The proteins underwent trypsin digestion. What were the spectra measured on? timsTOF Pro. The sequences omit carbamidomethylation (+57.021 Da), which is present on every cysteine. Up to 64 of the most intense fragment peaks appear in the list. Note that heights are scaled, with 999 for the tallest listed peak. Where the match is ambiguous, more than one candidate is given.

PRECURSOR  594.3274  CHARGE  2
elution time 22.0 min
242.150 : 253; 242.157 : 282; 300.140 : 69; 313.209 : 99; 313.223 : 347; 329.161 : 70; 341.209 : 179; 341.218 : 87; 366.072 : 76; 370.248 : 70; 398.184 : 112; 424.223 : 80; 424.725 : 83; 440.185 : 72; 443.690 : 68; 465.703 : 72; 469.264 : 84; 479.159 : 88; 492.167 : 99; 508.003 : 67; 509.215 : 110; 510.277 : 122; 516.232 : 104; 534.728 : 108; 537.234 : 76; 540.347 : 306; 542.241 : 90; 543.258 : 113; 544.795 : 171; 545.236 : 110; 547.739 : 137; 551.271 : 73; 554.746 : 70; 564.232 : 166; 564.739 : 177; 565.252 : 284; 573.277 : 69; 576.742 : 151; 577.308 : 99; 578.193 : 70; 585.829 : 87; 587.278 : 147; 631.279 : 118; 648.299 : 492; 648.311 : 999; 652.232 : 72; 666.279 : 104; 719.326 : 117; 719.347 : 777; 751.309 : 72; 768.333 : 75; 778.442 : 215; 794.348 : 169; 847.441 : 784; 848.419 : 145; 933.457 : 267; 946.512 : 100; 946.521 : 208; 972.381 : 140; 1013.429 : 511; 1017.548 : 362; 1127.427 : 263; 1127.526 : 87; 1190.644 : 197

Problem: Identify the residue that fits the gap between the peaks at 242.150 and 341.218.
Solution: Delta = 99.068; match: valine (V) (residue mass 99.068).

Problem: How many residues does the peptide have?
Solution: The peptide has 12 residues.

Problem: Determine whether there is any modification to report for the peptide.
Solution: No, none to report.

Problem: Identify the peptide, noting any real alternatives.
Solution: VAAVKAPGFGDR
Reliability: very high, 99%

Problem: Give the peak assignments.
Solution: 242.150 b_3; 313.223 a_4; 341.218 b_4; 424.223 y_8(2+); 424.725 y_8(2+)+i; 540.347 b_6; 544.795 y_11(2+); 631.279 y_6-NH3; 648.311 y_6; 719.347 y_7; 847.441 y_8; 946.512 y_9; 1017.548 y_10

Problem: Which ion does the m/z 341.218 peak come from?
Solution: The peak at m/z 341.218 belongs to b_4, i.e. the first 4 residues (VAAV), charge 1+.